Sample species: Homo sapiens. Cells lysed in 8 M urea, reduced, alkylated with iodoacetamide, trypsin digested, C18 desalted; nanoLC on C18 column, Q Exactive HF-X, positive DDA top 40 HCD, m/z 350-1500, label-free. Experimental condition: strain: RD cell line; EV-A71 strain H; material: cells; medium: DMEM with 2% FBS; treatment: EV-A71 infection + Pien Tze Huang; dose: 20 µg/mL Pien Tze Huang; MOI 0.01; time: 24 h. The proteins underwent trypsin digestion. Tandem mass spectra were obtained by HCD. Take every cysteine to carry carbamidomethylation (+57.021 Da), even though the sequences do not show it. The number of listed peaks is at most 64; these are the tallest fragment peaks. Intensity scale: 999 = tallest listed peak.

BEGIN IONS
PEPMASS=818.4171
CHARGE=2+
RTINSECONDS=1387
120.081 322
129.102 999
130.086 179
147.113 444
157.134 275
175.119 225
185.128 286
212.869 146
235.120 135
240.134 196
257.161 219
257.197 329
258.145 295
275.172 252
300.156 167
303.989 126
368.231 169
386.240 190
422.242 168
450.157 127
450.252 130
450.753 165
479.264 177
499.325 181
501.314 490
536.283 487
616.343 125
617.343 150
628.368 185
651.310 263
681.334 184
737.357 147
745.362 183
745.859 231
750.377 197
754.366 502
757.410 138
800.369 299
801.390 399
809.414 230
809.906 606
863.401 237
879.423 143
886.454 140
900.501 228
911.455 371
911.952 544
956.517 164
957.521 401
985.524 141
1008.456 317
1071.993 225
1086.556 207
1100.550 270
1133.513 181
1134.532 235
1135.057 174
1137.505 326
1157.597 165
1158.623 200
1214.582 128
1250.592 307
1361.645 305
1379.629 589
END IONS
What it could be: {"KKELEEEVN(deam)NFQK": "99%"}
Modifications: deamidation on N9
Precursor error: +2.7 ppm
Intensity explained: 60%
Cleavages seen: 12 of 12
Protein: Septin-11 (SEPTIN11, Q9NVA2)
Location: 385-397
Measured neutral mass: 1634.820 Da
Residues whose order the peaks leave open: none
Labelled peaks: 120.081 = imm. F, 129.102 = y(1)-H2O, 130.086 = y(1)-NH3, 147.113 = y(1), 257.161 = y(2)-H2O, 257.197 = b(2), 258.145 = y(2)-NH3, 275.172 = y(2), 368.231 = b(3)-H2O, 386.240 = b(3), 422.242 = y(3), 499.325 = b(4), 536.283 = y(4), 628.368 = b(5), 651.310 = y(5), 681.334 = b(11)++, 745.362 = b(12)++, 745.859 = y(12)-NH3++, 750.377 = y(6), 754.366 = y(12)++, 757.410 = b(6), 809.414 = prec-H2O++, 809.906 = prec-NH3++, 879.423 = y(7), 886.454 = b(7), 957.521 = a(8), 985.524 = b(8), 1008.456 = y(8), 1100.550 = b(9), 1137.505 = y(9), 1214.582 = b(10), 1250.592 = y(10), 1361.645 = b(11), 1379.629 = y(11)